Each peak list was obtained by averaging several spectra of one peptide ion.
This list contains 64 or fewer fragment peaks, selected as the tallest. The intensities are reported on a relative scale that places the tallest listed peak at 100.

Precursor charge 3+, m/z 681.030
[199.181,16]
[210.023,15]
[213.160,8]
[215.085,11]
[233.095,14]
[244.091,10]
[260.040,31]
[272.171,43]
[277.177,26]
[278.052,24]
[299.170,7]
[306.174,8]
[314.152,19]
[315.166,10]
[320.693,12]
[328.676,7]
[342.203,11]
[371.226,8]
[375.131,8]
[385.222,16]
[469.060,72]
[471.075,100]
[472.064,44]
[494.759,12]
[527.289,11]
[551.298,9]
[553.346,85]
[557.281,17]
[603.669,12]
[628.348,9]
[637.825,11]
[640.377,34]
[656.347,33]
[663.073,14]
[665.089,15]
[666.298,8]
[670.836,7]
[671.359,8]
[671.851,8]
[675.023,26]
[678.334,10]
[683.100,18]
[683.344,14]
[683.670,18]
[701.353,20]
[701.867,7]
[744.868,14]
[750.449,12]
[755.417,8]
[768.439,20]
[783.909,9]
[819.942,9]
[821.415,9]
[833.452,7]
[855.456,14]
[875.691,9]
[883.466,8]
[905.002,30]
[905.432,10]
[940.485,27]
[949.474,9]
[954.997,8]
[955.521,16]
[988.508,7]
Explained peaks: y5 553.346; y2 272.171; y6 640.377; y17++ 905.002; y9 940.485; parent-H2O+++ 675.023; y5++ 277.177; b13++ 701.353; y7 768.439; b3-H2O 314.152; y18++ 955.521; y16++ 855.456; b2 233.095; b14++ 744.868; b9++ 494.759; y17+++ 603.669; y6++ 320.693; y10++ 527.289; b2-H2O 215.085; internal DQ 244.091; b10++ 551.298; y15++ 819.942; y8 883.466; y14++ 755.417; internal EKI 371.226; internal QLG 299.170; b9 988.508
Potential peptides:
- MTVAEKISQLGDQSPAIPR: firm
PTMs: none; Formula: C87H149N25O29S; Theoretical neutral mass: 2040.0674 Da; Matched intensity: 44%

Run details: Origin (species): Zea mays. These are CID spectra.